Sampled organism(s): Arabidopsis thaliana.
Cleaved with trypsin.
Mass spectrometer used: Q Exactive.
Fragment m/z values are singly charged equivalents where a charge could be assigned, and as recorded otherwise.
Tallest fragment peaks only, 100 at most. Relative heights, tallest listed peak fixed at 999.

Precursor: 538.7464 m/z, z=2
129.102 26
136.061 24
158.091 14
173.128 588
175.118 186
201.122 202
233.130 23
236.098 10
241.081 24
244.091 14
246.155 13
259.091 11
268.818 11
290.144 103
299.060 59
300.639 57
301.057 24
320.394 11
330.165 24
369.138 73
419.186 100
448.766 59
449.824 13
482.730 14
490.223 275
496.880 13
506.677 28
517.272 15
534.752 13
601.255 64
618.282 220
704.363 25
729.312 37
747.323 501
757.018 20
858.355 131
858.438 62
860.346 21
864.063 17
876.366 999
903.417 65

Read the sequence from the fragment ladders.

Precursor record: m/z 538.7464 | charge 2+ | neutral mass 1075.478 Da.

y series, C-terminal end first, starting from the mass of water plus a proton (19.018):
y1 175.118: +156.100 = R
y2 290.144: +115.026 = D
y3 419.186: +129.042 = E
y4 490.223: +71.037 = A
y5 618.282: +128.059 = Q
y6 747.323: +129.041 = E
y7 876.366: +129.043 = E
Mass difference, last y ion to MH+: 200.12 = a gap (could be L/I + S, or T + V, in either order)

The b-ion series, read from the N-terminus, with a start of 1.007 (one proton):
b2 201.122: +200.115 = a gap (could be L/I + S, or T + V, in either order)
b3 330.165: +129.043 = E

The steps fix <gap 200.115>EEQAEDR, where a mass stands for residues that they leave open.

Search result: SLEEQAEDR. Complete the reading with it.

The gap of 200.115 is SL, calculated 200.116.
The peptide's calculated mass is 1075.478 Da.

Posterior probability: 99%
Fragment annotation: y1-NH3 = 158.09 | a2 = 173.13 | y1 = 175.12 | b2 = 201.12 | EE-H2O internal = 241.08 | EE internal = 259.09 | y2 = 290.14 | y5-H2O^2 = 300.64 | b3 = 330.17 | y3 = 419.19 | y4 = 490.22 | y5-NH3 = 601.26 | y5 = 618.28 | y6-H2O = 729.31 | y6 = 747.32 | y7-H2O = 858.36 | y7 = 876.37